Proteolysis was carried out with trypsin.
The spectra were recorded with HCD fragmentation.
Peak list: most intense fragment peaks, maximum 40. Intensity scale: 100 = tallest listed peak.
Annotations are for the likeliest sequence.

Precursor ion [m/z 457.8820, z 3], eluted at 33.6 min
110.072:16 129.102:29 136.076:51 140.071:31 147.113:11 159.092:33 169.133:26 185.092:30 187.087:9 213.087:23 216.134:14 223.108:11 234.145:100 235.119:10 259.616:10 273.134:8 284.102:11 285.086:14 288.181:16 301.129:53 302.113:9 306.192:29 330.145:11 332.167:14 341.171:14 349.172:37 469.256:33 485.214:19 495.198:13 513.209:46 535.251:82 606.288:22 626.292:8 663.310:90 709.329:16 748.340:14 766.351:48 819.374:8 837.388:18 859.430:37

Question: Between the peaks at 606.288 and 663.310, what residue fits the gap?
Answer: Between the peaks lies a gap of 57.022, matching glycine (G), for which the residue mass is 57.021.

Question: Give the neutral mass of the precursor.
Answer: The neutral mass is 1370.624 Da, from (m/z − 1.00728) × 3.

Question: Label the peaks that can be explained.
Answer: 147.113 [y1] | 234.145 [y2] | 349.172 [y3] | 535.251 [y4] | 606.288 [y5] | 663.310 [y6] | 859.430 [y8] | 213.087 [b2] | 513.209 [b4] | 709.329 [b6] | 766.351 [b7] | 837.388 [b8] | 129.102 [y1-H2O] | 216.134 [y2-H2O] | 259.616 [y4-NH3++] | 495.198 [b4-H2O] | 748.340 [b7-H2O] | 819.374 [b8-H2O] | 185.092 [a2] | 485.214 [a4] | 235.119 [HP internal] | 273.134 [YH-CO internal] | 301.129 [YH internal] | 302.113 [WD internal] | 626.292 [PVGAWD internal] | 110.072 [Imm-H] | 136.076 [Imm-Y] | 159.092 [Imm-W]

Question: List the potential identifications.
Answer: [Gln->pyro-Glu]-QTYHPVGAWDSK
Certainty: 0.99

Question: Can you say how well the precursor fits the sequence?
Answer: Expected m/z 457.8824; deviation -1.0 ppm.